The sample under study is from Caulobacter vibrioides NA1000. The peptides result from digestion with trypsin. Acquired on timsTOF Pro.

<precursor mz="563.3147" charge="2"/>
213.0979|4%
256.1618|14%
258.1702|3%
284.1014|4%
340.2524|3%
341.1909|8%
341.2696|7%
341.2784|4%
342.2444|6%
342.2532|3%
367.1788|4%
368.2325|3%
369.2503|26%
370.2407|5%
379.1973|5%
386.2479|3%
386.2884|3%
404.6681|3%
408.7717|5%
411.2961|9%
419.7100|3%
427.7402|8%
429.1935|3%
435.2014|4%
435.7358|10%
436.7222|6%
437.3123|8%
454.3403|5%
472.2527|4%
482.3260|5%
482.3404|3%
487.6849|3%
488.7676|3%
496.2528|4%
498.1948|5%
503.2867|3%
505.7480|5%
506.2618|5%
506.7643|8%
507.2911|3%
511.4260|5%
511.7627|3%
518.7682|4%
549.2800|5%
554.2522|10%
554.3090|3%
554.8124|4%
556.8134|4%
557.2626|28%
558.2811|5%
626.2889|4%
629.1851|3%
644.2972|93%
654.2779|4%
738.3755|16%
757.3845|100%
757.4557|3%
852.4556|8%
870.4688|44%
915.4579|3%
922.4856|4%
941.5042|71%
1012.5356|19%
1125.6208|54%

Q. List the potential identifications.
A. LAALLSSEHGK
Posterior probability: 99%

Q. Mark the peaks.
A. b_3 (256.1618), y_3 (341.1909), b_4 (369.2503), y_7^2+ (379.1973), y_8^2+ (435.7358), a_5 (454.3403), b_5 (482.3404), precursor-18^2+ (554.3090), precursor-17^2+ (554.8124), y_5 (557.2626), y_6-18 (626.2889), y_6 (644.2972), y_7 (757.3845), y_8-18 (852.4556), y_8 (870.4688), b_9 (922.4856), y_9 (941.5042), y_10 (1012.5356), precursor (1125.6208)

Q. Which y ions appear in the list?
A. y3, y5, y6, y7, y8, y9 and y10.

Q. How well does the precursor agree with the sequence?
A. The error is -3.7 ppm relative to the theoretical m/z of 563.3168.

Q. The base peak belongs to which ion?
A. m/z 757.3845 is identified as y_7, representing the last 7 residues (LSSEHGK), charge 1+.

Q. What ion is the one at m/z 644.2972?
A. m/z 644.2972 is y_6: the last 6 residues (SSEHGK), charge 1+.